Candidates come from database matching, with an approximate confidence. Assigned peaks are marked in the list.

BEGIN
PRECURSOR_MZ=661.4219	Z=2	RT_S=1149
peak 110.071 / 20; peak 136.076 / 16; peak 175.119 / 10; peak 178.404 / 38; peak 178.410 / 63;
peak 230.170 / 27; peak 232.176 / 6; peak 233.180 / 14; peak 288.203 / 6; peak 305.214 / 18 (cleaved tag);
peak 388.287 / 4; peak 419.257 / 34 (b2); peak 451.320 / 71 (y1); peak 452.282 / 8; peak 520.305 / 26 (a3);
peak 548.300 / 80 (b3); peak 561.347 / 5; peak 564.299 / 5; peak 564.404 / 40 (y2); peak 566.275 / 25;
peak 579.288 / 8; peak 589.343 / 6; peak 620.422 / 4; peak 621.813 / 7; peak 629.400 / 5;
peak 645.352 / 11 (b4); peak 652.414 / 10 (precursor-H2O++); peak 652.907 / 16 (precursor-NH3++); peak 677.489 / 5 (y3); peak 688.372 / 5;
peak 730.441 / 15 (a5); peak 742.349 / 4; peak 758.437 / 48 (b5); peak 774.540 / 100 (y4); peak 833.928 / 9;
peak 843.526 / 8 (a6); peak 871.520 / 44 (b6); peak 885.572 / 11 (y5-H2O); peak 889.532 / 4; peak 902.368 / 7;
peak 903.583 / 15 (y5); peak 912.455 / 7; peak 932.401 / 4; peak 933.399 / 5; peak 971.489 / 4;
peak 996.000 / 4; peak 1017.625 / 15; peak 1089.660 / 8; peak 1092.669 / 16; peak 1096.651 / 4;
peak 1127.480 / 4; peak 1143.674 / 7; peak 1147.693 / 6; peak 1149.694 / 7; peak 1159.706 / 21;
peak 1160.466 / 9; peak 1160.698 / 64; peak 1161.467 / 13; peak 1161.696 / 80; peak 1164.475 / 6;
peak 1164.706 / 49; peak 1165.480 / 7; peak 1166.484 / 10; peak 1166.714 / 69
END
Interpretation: [TMTpro]-GGEPLLK[TMTpro] (98%)
Calculated monoisotopic mass: 1320.8262 Da; Mass error: +2.3 ppm; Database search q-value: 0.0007; Protein match: Neprilysin (MME, P08473); Species: Homo sapiens; Neutral mass: 1320.829 Da; Residues the ladder does not order: G1-G2

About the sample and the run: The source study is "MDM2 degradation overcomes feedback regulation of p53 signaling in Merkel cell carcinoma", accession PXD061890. The specimen is from Homo sapiens. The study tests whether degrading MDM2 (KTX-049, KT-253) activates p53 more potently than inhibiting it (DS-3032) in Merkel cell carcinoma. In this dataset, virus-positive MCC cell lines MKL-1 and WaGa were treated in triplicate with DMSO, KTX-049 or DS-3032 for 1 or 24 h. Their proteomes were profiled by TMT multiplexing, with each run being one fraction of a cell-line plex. The proteins had been digested by trypsin. Precursors were fragmented using HCD; instrument: Orbitrap Fusion Lumos.